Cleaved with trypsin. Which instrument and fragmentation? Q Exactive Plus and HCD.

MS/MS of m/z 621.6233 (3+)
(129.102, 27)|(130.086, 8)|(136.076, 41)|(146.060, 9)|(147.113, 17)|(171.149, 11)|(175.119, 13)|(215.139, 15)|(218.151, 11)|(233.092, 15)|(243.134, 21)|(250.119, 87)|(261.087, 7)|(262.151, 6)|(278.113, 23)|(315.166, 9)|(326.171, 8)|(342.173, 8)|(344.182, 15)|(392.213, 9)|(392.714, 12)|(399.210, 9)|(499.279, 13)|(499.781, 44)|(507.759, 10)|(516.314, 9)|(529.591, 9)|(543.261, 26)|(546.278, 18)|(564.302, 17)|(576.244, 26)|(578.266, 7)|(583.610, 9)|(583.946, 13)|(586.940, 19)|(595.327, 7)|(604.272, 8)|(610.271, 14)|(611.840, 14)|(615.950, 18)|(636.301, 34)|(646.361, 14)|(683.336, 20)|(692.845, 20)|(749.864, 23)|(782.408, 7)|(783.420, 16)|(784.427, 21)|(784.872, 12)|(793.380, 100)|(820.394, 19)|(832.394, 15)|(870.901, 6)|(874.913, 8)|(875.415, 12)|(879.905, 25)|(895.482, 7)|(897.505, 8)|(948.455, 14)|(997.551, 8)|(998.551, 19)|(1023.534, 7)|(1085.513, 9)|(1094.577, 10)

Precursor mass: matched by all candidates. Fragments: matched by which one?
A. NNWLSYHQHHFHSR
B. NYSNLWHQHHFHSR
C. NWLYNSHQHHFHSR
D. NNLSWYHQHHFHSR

Answer: B (NYSNLWHQHHFHSR).

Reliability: 99%
Assignments: 793.380 y12++ | 250.119 a2 | 136.076 imm. Y | 636.301 y9++ | 543.261 y8++ | 749.864 y11++ | 278.113 b2 | 692.845 y10++ | 683.336 y5 | 820.394 y6 | 546.278 y4 | 615.950 prec-NH3+++ | 948.455 y7 | 175.119 y1 | 583.946 y13+++ isotope | 784.872 y12-NH3++ | 875.415 y13++ isotope | 315.166 int(SNL) | 399.210 y3 | 1085.513 y8 | 583.610 y13+++ | 874.913 y13++ | 342.173 y5++ | 261.087 b2-NH3 | 262.151 y2